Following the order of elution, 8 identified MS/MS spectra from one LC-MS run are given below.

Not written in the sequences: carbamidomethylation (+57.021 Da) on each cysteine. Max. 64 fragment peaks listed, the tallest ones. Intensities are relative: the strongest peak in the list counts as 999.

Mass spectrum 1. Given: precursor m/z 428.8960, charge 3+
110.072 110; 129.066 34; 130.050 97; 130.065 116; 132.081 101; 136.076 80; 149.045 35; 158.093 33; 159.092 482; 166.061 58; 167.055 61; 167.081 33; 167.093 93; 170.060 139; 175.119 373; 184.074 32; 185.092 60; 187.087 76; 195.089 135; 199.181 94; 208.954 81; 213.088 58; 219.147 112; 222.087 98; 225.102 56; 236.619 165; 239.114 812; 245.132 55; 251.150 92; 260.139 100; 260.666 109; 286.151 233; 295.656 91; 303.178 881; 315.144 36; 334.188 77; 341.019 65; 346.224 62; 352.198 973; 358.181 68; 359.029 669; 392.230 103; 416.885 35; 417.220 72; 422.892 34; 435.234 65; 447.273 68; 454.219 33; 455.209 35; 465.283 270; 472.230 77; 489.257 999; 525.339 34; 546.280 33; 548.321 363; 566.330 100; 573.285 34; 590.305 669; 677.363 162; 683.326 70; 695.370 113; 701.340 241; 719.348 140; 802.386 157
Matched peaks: 110.072 -> immonium H; 158.093 -> y1-17; 159.092 -> immonium W; 175.119 -> y1; 236.619 -> y3-17(2+); 239.114 -> b2; 245.132 -> y3(2+); 251.150 -> internal HL; 286.151 -> y2-17; 295.656 -> y4(2+); 303.178 -> y2; 315.144 -> internal WQ; 334.188 -> b3-18; 352.198 -> b3; 422.892 -> precursor-18(3+); 447.273 -> b4-18; 465.283 -> b4; 472.230 -> y3-17; 489.257 -> y3; 548.321 -> b5-18; 566.330 -> b5; 590.305 -> y4; 677.363 -> b6-18; 695.370 -> b6; 701.340 -> y5-18; 719.348 -> y5; 802.386 -> y6-18
First choice: THLLTETWQR 99%
Bond coverage: 8 of 9
Precursor neutral mass: 1283.666 Da

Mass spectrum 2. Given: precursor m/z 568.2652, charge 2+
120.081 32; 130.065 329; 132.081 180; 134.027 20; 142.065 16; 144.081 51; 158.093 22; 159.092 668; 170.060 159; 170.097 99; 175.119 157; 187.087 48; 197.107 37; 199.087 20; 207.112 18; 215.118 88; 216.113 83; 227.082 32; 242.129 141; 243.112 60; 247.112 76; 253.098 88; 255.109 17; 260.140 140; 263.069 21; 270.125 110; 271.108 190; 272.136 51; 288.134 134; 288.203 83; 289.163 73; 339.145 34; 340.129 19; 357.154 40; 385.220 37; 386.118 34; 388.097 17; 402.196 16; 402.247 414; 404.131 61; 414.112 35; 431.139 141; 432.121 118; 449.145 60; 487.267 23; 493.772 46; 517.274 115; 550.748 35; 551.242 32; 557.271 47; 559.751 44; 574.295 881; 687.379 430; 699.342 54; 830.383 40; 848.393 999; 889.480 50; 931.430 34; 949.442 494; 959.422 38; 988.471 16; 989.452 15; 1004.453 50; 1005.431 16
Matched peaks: 158.093 -> y1-17; 159.092 -> immonium W; 175.119 -> y1; 260.140 -> a2; 270.125 -> b2-18; 272.136 -> y2-17; 288.134 -> b2; 289.163 -> y2; 385.220 -> y3-17; 402.247 -> y3; 517.274 -> y4; 557.271 -> y5-17; 574.295 -> y5; 687.379 -> y6; 830.383 -> y7-17; 931.430 -> y8-17
First choice: WTCIGDLNR as its M+1 isotope 90%
Bond coverage: 7 of 8
Precursor neutral mass: 1134.516 Da (M+1 peak)

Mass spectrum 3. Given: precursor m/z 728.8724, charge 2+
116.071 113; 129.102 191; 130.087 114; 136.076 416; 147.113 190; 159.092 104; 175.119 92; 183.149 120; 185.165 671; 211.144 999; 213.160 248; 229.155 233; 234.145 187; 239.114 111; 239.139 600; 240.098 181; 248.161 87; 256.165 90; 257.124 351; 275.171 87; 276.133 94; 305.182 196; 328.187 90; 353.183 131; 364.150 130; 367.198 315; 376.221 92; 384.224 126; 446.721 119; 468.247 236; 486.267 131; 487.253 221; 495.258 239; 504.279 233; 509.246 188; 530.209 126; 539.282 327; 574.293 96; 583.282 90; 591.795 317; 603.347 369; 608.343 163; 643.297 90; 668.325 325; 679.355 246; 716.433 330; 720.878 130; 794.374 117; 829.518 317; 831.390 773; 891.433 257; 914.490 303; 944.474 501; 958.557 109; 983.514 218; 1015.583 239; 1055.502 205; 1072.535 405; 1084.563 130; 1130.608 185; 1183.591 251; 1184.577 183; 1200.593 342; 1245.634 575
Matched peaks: 116.071 -> a1; 129.102 -> y1-18; 130.087 -> y1-17; 136.076 -> immonium Y; 147.113 -> y1; 229.155 -> a2; 234.145 -> y2; 239.139 -> b2-18; 257.124 -> internal QQ; 305.182 -> y3; 364.150 -> internal YEA; 367.198 -> b3-18; 468.247 -> y4; 495.258 -> b4-18; 539.282 -> y5; 591.795 -> y10-18(2+); 608.343 -> b5-18; 668.325 -> y6; 831.390 -> y7; 944.474 -> y8; 1055.502 -> y9-17; 1072.535 -> y9; 1200.593 -> y10
First choice: [+42.0106]-TLQQLYEAYASK 99%
Bond coverage: 10 of 11
Precursor neutral mass: 1455.730 Da

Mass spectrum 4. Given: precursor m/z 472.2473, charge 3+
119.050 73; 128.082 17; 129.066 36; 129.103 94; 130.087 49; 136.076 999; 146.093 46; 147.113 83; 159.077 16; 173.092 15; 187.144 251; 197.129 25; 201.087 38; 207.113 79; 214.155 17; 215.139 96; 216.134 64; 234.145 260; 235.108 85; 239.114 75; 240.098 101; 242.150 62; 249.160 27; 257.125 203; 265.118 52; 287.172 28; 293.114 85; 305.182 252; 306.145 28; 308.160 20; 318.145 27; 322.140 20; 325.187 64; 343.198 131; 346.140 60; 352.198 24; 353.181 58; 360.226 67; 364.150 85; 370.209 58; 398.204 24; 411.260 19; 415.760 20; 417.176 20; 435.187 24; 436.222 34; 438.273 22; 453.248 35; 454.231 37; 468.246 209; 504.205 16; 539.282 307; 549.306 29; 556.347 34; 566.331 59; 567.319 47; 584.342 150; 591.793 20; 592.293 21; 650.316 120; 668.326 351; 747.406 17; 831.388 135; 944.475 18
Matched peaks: 129.103 -> y1-18; 130.087 -> y1-17; 136.076 -> immonium Y; 147.113 -> y1; 159.077 -> internal AS; 173.092 -> internal EA-28; 187.144 -> a2; 197.129 -> b2-18; 201.087 -> internal EA; 207.113 -> internal AY-28; 214.155 -> internal LQ-28; 215.139 -> b2; 216.134 -> y2-18; 234.145 -> y2; 235.108 -> internal AY; 242.150 -> internal LQ; 257.125 -> internal QQ; 265.118 -> internal YE-28; 287.172 -> y3-18; 293.114 -> internal YE; 305.182 -> y3; 306.145 -> internal AYA; 322.140 -> internal YAS; 325.187 -> b3-18; 343.198 -> b3; 346.140 -> internal YEA-18; 364.150 -> internal YEA; 370.209 -> internal LQQ; 435.187 -> internal EAYA; 453.248 -> b4-18; 454.231 -> b4-17; 468.246 -> y4; 539.282 -> y5; 556.347 -> a5; 566.331 -> b5-18; 567.319 -> b5-17; 584.342 -> b5; 591.793 -> y10-18(2+); 592.293 -> y10-18(2+) 13C; 650.316 -> y6-18; 668.326 -> y6; 747.406 -> b6; 831.388 -> y7; 944.475 -> y8
First choice: TLQQLYEAYASK 99%
Bond coverage: 10 of 11
Precursor neutral mass: 1413.720 Da

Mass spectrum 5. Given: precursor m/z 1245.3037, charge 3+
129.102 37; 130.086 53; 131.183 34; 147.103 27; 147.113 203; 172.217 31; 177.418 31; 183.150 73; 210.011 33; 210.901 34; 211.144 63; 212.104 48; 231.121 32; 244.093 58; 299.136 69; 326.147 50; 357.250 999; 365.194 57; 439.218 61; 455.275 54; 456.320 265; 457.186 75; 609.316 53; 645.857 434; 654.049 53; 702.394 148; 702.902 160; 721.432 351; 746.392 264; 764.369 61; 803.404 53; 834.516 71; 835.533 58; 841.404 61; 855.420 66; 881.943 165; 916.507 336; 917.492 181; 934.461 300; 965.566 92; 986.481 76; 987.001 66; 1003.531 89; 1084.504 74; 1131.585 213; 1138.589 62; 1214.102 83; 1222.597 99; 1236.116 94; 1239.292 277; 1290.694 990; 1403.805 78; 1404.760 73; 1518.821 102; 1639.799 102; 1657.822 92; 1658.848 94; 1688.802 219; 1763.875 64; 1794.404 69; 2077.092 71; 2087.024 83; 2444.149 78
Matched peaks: 129.102 -> y1-18; 130.086 -> y1-17; 147.113 -> y1; 183.150 -> internal LP-28; 211.144 -> internal LP; 212.104 -> internal PN; 244.093 -> internal QD; 299.136 -> internal PNS; 326.147 -> internal PNN; 357.250 -> y3; 365.194 -> b6-17(2+); 455.275 -> b4; 456.320 -> y4; 457.186 -> internal PNNM; 645.857 -> y11(2+); 702.394 -> y12(2+); 721.432 -> y6; 746.392 -> b6; 764.369 -> b14-17(2+); 803.404 -> b7; 834.516 -> y7; 916.507 -> b8; 965.566 -> y8; 986.481 -> b18(2+); 1003.531 -> b9; 1131.585 -> b10; 1138.589 -> y20(2+); 1239.292 -> precursor-17(3+); 1290.694 -> y11; 1403.805 -> y12; 1518.821 -> y13; 1639.799 -> y29(2+); 1657.822 -> b15; 1688.802 -> b30(2+); 2087.024 -> b19
First choice: LRGQYQGLSQDPNSLSNLDQDLPNNMIHQVPIK as its M+1 isotope 90%
Bond coverage: 19 of 32
Precursor neutral mass: 3732.889 Da (M+1 peak)

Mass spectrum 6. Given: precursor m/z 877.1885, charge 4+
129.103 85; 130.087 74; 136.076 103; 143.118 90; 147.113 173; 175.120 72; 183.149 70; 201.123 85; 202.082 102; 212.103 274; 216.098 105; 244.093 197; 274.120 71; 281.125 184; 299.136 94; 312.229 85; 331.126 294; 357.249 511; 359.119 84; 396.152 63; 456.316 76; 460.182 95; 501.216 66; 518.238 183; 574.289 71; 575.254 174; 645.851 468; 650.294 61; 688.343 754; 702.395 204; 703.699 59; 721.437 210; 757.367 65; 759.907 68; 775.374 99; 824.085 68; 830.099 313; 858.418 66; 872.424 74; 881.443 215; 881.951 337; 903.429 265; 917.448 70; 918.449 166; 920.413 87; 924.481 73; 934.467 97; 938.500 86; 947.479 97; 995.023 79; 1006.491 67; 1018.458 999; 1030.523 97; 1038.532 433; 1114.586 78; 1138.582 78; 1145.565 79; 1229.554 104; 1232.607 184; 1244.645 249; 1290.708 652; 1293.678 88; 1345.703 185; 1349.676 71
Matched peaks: 129.103 -> y1-18; 130.087 -> y1-17; 136.076 -> immonium Y; 147.113 -> y1; 281.125 -> internal PNS-18; 299.136 -> internal PNS; 331.126 -> internal SQD; 357.249 -> y3; 359.119 -> internal DQD; 456.316 -> y4; 501.216 -> b4-18; 645.851 -> y11(2+); 702.395 -> y12(2+); 721.437 -> y6; 759.907 -> y13(2+); 881.443 -> y15(2+); 881.951 -> y15(2+) 13C; 995.023 -> y17(2+); 1038.532 -> y18(2+); 1138.582 -> y20(2+); 1290.708 -> y11
First choice: [+42.0106]-GQYQGLSQDPNSLSNLDQDLPNNMIHQVPIK 90%
Bond coverage: 11 of 30
Precursor neutral mass: 3504.725 Da

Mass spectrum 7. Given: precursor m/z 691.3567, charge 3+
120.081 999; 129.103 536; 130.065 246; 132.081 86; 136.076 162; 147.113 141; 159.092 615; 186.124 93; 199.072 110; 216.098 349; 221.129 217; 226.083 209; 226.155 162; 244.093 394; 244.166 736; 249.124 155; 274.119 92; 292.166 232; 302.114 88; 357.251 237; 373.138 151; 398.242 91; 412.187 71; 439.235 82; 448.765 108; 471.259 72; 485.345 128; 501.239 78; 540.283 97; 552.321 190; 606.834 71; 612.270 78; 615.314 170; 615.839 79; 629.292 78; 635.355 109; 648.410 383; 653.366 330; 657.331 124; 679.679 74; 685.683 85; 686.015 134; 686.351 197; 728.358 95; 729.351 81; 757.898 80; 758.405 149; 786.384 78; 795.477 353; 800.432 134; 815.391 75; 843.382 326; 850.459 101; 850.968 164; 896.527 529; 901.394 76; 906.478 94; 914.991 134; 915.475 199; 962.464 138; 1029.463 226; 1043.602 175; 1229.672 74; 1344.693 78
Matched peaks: 120.081 -> immonium F; 129.103 -> y1-18; 136.076 -> immonium Y; 147.113 -> y1; 159.092 -> immonium W; 186.124 -> internal GK; 216.098 -> a2; 221.129 -> internal FT-28; 226.083 -> b2-18; 226.155 -> y2-18; 244.093 -> b2; 244.166 -> y2; 249.124 -> internal FT; 274.119 -> internal DW-28; 292.166 -> internal YK; 302.114 -> internal DW; 357.251 -> y3; 373.138 -> b3; 398.242 -> y6(2+); 412.187 -> internal TFY; 439.235 -> internal FYK; 448.765 -> y7(2+); 485.345 -> y4; 540.283 -> internal TFYK; 552.321 -> internal FYKL; 606.834 -> y9-17(2+); 612.270 -> b6-17; 629.292 -> b6; 648.410 -> y5; 685.683 -> precursor-17(3+); 686.015 -> precursor-17(3+) 13C; 686.351 -> precursor-17(3+) 13C2; 728.358 -> b7; 757.898 -> y12(2+); 795.477 -> y6; 815.391 -> a8; 843.382 -> b8; 850.459 -> y14(2+); 850.968 -> y14(2+) 13C; 896.527 -> y7; 906.478 -> y15-17(2+); 914.991 -> y15(2+); 1029.463 -> b9; 1043.602 -> y8; 1229.672 -> y9; 1344.693 -> y10
First choice: NEEGKAVDWFTFYKLPK 99%
Bond coverage: 14 of 16
Precursor neutral mass: 2071.048 Da

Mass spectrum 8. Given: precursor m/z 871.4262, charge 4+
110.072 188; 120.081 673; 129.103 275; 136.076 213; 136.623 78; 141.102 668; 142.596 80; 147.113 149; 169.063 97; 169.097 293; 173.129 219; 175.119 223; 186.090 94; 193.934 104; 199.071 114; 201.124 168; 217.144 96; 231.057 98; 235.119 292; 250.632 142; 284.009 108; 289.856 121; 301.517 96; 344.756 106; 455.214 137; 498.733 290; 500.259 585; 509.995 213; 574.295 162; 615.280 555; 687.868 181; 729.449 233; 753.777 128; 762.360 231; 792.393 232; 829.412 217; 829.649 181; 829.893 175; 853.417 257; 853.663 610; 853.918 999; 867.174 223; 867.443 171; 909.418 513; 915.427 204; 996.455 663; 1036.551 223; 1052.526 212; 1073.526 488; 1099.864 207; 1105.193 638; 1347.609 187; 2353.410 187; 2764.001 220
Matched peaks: 110.072 -> immonium H; 120.081 -> immonium F; 141.102 -> a2; 169.097 -> b2; 173.129 -> internal LS-28; 175.119 -> y1; 201.124 -> internal LS; 235.119 -> internal PH; 250.632 -> y4(2+); 455.214 -> y7(2+); 498.733 -> y8(2+); 500.259 -> y4; 574.295 -> internal PPHEL; 615.280 -> y5; 762.360 -> y6; 829.412 -> b21(3+); 853.417 -> y28(4+); 853.663 -> y28(4+) 13C; 853.918 -> y28(4+) 13C2; 909.418 -> y7; 996.455 -> y8; 1105.193 -> y27(3+)
First choice: APPHELTEEEKQQILHSEEFLSFFDHSTR as its M+1 isotope 90%
Bond coverage: 8 of 28
Precursor neutral mass: 3481.676 Da (M+1 peak)

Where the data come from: Biological source: Homo sapiens. Digestion of the proteins employed trypsin. Fragmentation was done with HCD.